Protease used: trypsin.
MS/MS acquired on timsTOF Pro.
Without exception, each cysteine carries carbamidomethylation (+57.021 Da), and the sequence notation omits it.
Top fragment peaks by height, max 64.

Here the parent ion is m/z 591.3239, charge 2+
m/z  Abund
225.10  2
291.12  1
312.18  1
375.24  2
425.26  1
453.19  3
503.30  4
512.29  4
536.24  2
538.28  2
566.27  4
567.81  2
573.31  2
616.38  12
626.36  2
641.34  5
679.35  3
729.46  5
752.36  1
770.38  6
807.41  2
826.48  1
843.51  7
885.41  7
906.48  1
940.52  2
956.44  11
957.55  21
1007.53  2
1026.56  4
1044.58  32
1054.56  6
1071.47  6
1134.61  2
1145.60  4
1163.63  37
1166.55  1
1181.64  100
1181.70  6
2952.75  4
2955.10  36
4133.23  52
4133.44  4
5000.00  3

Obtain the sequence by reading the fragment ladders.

The precursor is at m/z 591.3239, its charge is 2+, and its neutral mass is 1180.633 Da.

y ladder, read from the C-terminal end, beginning with water plus a proton (19.018):
y(n) 375.24: +356.22 = a stretch of undetermined residues
y(n) 503.30: +128.06 = Q
y(n) 616.38: +113.08 = L/I
y(n) 729.46: +113.08 = L/I
y(n) 843.51: +114.05 = N
y(n) 957.55: +114.04 = N
y(n) 1044.58: +87.03 = S
Going from the last y ion to the whole peptide (MH+): 137.06 = H

b series, read from the N-terminus, starting from a proton (1.007):
b2 225.10: +224.09 = a mass that would fit H + S
b4 453.19: +228.09 = a mass that would fit M + P, or N + N
b5 566.27: +113.08 = L/I
b6 679.35: +113.08 = L/I
b7 807.41: +128.06 = Q
b8 906.48: +99.07 = V
b9 1007.53: +101.05 = T
End of the b ladder to MH+ - H2O: 156.10 = R

The peptide comes out as HSNNILQVTR, calculated mass 1180.631 Da. The masses do not tell L from I, so that choice is not read from the ladders.

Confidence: 99%
Ions assigned:
225.10  b2
375.24  y3
453.19  b4
503.30  y4
538.28  a5
566.27  b5
616.38  y5
679.35  b6
729.46  y6
807.41  b7
826.48  y7-NH3
843.51  y7
906.48  b8
940.52  y8-NH3
957.55  y8
1007.53  b9
1044.58  y9
1181.64  prec